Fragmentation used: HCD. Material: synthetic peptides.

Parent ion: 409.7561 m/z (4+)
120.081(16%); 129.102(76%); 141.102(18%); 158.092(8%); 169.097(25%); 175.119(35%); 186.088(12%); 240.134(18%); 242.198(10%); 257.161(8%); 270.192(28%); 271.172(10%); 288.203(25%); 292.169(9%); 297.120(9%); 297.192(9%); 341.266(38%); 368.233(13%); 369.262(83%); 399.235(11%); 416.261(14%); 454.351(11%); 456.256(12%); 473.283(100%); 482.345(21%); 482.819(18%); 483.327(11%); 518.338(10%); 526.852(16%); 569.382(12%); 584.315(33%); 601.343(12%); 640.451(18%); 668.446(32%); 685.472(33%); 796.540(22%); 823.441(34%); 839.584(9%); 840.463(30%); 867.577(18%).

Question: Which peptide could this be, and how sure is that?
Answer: RLVLSVKPAAQGQLR
Certainty: 0.99

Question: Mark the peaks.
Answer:
y4 473.28
b3 369.26
a3 341.27
y1 175.12
y8-17 823.44
y5-17 584.32
b6 668.45
y8 840.46
b2 270.19
y2 288.20
int. PA 169.10
b7 796.54
b4 482.35
int. PAA 240.13
b9(2+) 482.82
a6 640.45
int. PA-28 141.10
y3 416.26
int. KPAA 368.23
y5 601.34
y4-17 456.26
b5 569.38
int. QG 186.09
a4 454.35
y3-17 399.24
b10(2+) 518.34
a2 242.20
int. KPA 297.19
y1-17 158.09

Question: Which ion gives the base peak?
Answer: Ion y4 is the peak at m/z 473.283: the last 4 residues (GQLR), charge 1+.

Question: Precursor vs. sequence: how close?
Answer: m/z (calc) = 409.7559; error = +0.5 ppm.